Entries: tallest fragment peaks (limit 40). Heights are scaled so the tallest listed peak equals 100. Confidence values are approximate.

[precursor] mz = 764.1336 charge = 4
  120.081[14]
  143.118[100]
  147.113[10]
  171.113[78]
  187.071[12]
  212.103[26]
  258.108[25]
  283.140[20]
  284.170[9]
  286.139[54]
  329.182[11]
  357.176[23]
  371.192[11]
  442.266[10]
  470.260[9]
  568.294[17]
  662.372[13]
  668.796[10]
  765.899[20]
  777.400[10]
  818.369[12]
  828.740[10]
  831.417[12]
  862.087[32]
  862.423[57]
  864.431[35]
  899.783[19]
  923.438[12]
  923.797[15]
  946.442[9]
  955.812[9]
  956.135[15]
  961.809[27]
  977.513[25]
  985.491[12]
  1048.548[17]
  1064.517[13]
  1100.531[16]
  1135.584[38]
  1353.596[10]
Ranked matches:
- VADALTNAVAHVDDMPNALSALSDLH(+57.02)AHK, 65%
- VADALTNAVAHVDDMPNALSALSDLHAH(+57.02)K, 10%
- anything else, 25%
Same sequence; the site is what is uncertain.
Fragment annotation for the leading candidate: [(143.118, "a2"), (171.113, "b2"), (862.423, "y24^3 M+1"), (286.139, "b3"), (1135.584, "y10"), (864.431, "y7"), (862.087, "y24^3"), (961.809, "y27^3"), (212.103, "int PN"), (258.108, "int ADA"), (977.513, "y8"), (357.176, "b4"), (765.899, "y14^2"), (283.140, "int PNA"), (899.783, "y25^3"), (1048.548, "y9"), (568.294, "y10^2"), (1064.517, "y19^2"), (662.372, "y5"), (187.071, "int AD"), (985.491, "y28^3"), (831.417, "y15^2"), (371.192, "int ADAL"), (329.182, "a4"), (777.400, "y6"), (442.266, "a5"), (147.113, "y1"), (946.442, "y17^2"), (284.170, "y2"), (470.260, "b5")]

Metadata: The sample under study is from Homo sapiens. Tracheal aspirate supernatants and plasma reduced with DTT, alkylated with iodoacetamide, trypsin digested; label-free nanoUPLC (NanoAcquity) MS/MS on Q Exactive Plus; Protein Prospector quantitation. Experimental condition: material: blood plasma; clinical group: intubated premature infant with lung injury. Cleaved with trypsin. MS/MS fragmentation: HCD.